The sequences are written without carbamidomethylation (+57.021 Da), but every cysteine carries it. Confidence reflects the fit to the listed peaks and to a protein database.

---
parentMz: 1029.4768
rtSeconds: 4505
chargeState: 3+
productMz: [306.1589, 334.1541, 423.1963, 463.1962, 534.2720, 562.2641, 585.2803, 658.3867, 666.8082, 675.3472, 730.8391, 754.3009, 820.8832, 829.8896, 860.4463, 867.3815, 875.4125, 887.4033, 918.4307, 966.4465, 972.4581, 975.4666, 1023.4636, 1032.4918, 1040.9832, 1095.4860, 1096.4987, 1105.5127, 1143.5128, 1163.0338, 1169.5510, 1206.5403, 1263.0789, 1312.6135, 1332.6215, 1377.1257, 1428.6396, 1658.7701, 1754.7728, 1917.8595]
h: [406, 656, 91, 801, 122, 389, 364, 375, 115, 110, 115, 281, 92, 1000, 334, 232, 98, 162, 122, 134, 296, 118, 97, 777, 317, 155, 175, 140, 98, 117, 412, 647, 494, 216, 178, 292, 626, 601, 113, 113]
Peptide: FWEVISDEHGIDPTGAYHGDSDLQLER - 99%
PTMs: none
Precursor error: +1.0 ppm
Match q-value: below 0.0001
Source protein: Tubulin beta chain (100114292, A0A7M7G7H9)
Position in protein: 20-46
Organism: Nasonia vitripennis
Measured neutral mass: 3085.409 Da
Assigned peaks: 829.89 [y15^2]; 463.20 [b3]; 1032.49 [y9]; 334.15 [b2]; 1206.54 [y22^2]; 1428.64 [b12]; 1658.77 [y15]; 1263.08 [y23^2]; 1169.55 [y10]; 306.16 [a2]; 562.26 [b4]; 658.39 [y5]; 585.28 [y10^2]; 860.45 [y7]; 1040.98 [y19^2]; 972.46 [y18^2]; 1377.13 [y25^2]; 1312.61 [y24^2]; 1332.62 [y11]; 1096.50 [y20-H2O^2]; 887.40 [y16^2]; 1105.51 [y20^2]; 534.27 [a4]; 975.47 [y8]; 666.81 [y11^2]; 730.84 [y13^2]; 1917.86 [b17]; 675.35 [b5]; 875.41 [y24^3]; 1143.51 [b9]; 1023.46 [parent-H2O^3]; 820.88 [y15-H2O^2]; 423.20 [int HGID]

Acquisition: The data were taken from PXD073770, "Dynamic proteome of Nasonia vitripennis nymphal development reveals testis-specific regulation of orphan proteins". This one is from Nasonia vitripennis. The proteins had been digested by trypsin. For these measurements the instrument was Q Exactive HF.